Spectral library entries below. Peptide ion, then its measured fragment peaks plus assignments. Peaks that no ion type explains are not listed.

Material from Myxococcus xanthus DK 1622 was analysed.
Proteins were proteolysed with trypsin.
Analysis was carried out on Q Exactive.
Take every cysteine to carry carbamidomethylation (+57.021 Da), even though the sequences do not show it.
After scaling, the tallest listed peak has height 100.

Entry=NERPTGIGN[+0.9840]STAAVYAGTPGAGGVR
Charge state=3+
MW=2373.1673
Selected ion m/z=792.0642
m/z (Th) & norm. int. & ion \\
171.113 & 4 & int. GI \\
173.092 & 4 & int. TA \\
175.119 & 10 & y1 \\
207.112 & 7 & int. YA-CO \\
235.109 & 7 & int. YA \\
235.144 & 5 & int. VY-CO \\
244.094 & 4 & b2 \\
244.130 & 4 & int. TAA \\
263.139 & 5 & int. VY \\
307.175 & 10 & y7^2 \\
377.202 & 5 & y9-H2O^2 \\
388.230 & 5 & y4 \\
393.177 & 4 & int. YAGT \\
400.193 & 8 & b3 \\
516.290 & 8 & y6 \\
555.763 & 14 & b11-H2O^2 \\
564.771 & 4 & b11^2 \\
591.281 & 18 & b12-H2O^2 \\
596.312 & 6 & y7-NH3 \\
598.297 & 3 & b5 \\
600.286 & 11 & b12^2 \\
613.343 & 79 & y7 \\
626.798 & 8 & b13-H2O^2 \\
627.299 & 9 & b13-NH3^2 \\
635.806 & 27 & b13^2 \\
685.339 & 8 & b14^2 \\
714.390 & 17 & y8 \\
740.401 & 9 & a7 \\
753.400 & 13 & y9-H2O \\
768.399 & 17 & b7 \\
771.411 & 100 & y9 \\
824.440 & 12 & y10-H2O \\
825.428 & 14 & b8 \\
842.448 & 62 & y10 \\
940.449 & 14 & b9 \\
987.497 & 12 & y11-H2O \\
1005.512 & 69 & y11 \\
1027.484 & 10 & b10 \\
1104.583 & 16 & y12 \\
1110.525 & 4 & b11-H2O \\
1175.610 & 7 & y13 \\
1199.572 & 7 & b12 \\
1242.613 & 5 & a13 \\
1270.598 & 29 & b13 \\
1341.675 & 6 & a14 \\
1369.670 & 24 & b14 \\
Estimated probability: 99%